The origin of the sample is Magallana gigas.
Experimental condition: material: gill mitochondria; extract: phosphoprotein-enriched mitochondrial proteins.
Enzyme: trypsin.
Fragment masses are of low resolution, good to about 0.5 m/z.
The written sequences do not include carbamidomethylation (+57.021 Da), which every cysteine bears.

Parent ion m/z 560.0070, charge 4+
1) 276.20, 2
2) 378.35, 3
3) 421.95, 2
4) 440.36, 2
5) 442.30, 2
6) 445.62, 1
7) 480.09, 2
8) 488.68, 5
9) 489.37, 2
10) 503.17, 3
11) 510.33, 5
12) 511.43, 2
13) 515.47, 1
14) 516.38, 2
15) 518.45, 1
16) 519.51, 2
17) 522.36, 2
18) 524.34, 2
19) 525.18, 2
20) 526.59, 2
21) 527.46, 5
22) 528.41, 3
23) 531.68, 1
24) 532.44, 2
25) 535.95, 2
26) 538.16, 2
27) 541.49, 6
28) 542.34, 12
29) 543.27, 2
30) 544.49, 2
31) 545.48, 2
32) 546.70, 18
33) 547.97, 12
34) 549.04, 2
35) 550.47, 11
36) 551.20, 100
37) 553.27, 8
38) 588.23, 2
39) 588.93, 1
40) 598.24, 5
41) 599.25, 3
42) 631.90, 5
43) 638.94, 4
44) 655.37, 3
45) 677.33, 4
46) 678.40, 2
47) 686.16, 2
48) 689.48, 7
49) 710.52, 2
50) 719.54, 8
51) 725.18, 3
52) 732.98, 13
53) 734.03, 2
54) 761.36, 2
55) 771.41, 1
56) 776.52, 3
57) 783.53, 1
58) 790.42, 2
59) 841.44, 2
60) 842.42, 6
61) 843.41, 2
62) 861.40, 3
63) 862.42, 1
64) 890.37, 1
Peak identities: 631.90 (y11++), 689.48 (y12++), 732.98 (y13++), 776.52 (y14++), 842.42 (b8-H2O+)
Best hit: RPETDSSSDGDVEEKEELSK (very high)
Precursor mass error: +0.4 ppm
Intensity explained: 10%
Order not shown by the fragments: R1-S6, G10-K20